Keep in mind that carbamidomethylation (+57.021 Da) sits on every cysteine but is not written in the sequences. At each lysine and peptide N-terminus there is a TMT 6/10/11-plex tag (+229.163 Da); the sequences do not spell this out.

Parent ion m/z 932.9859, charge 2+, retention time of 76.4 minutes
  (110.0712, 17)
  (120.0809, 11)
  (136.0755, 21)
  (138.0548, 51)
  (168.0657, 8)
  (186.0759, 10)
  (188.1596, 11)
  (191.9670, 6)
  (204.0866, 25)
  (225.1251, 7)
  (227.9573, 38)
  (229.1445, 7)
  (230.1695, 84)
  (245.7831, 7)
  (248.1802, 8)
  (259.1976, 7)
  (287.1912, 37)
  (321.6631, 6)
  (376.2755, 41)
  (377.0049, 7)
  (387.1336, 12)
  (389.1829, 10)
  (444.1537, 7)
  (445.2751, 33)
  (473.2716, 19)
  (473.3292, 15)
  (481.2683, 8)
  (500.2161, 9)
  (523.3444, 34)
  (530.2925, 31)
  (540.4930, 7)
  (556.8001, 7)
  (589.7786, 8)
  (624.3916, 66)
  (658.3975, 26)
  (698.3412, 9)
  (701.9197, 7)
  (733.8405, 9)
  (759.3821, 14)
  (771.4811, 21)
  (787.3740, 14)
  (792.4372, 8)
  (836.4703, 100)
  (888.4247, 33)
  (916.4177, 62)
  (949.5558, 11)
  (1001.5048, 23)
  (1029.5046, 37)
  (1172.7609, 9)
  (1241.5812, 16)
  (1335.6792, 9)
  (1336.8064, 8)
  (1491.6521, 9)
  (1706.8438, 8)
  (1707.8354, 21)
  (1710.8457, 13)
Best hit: GWGPCELPDTFK - 0.99
Formula: C80[13C]8H131N17[15N]2O23S
Calculated mass: 1863.9595 Da
From protein: Eukaryotic translation initiation factor 3 subunit D-1 (eIF3d1, Q9VCK0)
Organism: Drosophila melanogaster
Neutral mass: 1863.957 Da
Order not fixed by the main ion series: P4-C5, P8-D9
Ions assigned:
* 120.0809 = imm(F)
* 230.1695 = tag ion
* 259.1976 = a1
* 287.1912 = b1
* 376.2755 = y1
* 387.1336 = int. PCE
* 444.1537 = int. GPCE
* 445.2751 = a2
* 473.2716 = b2
* 500.2161 = int. PCEL
* 523.3444 = y2
* 530.2925 = b3
* 624.3916 = y3
* 759.3821 = a5
* 787.3740 = b5
* 836.4703 = y5
* 888.4247 = a6
* 916.4177 = b6
* 949.5558 = y6
* 1001.5048 = a7
* 1029.5046 = b7
* 1241.5812 = b9
* 1335.6792 = y9

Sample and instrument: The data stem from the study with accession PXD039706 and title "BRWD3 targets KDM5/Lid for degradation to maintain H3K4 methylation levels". The sample was sourced from Drosophila melanogaster. Sample conditions: material: embryos; time: 18-24 h after egg laying; extract: anti-HA immunoprecipitation; mixed conditions: BRWD3-HA IP and Oregon-R control IP, 3 replicates each. The proteins underwent trypsin digestion. Spectra from Orbitrap Fusion, fragmentation method HCD.